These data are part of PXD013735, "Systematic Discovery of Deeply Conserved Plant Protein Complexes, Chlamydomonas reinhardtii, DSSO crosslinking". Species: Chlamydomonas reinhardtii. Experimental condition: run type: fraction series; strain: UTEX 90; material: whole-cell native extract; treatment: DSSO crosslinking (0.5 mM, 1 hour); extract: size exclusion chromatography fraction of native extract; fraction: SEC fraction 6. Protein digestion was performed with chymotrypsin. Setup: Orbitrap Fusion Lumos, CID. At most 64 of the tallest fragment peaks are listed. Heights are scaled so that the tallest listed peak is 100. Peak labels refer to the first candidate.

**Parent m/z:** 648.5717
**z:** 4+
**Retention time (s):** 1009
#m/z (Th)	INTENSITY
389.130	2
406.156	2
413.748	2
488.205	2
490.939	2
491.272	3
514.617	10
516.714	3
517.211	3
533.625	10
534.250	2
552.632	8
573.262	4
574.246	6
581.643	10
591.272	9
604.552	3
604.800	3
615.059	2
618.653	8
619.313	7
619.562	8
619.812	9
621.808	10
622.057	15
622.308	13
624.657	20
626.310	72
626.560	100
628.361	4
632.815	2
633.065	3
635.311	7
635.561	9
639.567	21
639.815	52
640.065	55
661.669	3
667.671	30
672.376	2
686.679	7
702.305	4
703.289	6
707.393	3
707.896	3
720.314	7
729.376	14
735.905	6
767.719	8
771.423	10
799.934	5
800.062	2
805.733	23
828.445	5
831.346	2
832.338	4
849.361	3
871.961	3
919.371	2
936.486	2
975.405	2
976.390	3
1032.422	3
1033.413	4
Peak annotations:
y4	406.156
y5	534.250
y6	591.272
y7	720.314
y8	849.361
b8^2	413.748
b13^2	628.361
b15^2	707.393
b16^2	735.905
b16^3	490.939
b17^2	771.423
b17^3	514.617
b18^2	799.934
b18^3	533.625
b19^2	828.445
b19^3	552.632
b20^2	871.961
b20^3	581.643
b21^2	936.486
b21^3	624.657
b22^3	667.671
b23^3	686.679
b24^3	729.376
b25^3	767.719
b26^3	805.733
y4-17	389.130
y6-18	573.262
y6-17	574.246
y7-18	702.305
y7-17	703.289
y8-18	831.346
y8-17	832.338
y9-17	919.371
y10-18	975.405
y10-17	976.390
y10-18^2	488.205
y11-18	1032.422
y11-17	1033.413
y11-18^2	516.714
y11-17^2	517.211
b16^3 13C	491.272
b15^2 13C	707.896
Plausible peptides:
  KAREAAAKAASTVSAGAGGSEEGKDNSA: 99%
Calculated mass: 2590.2583 Da; Error: -0.2 ppm; Share of listed intensity explained: 39%; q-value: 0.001; Order not shown by the fragments: K1-K8, A9-V13, S14-A15, S27-A28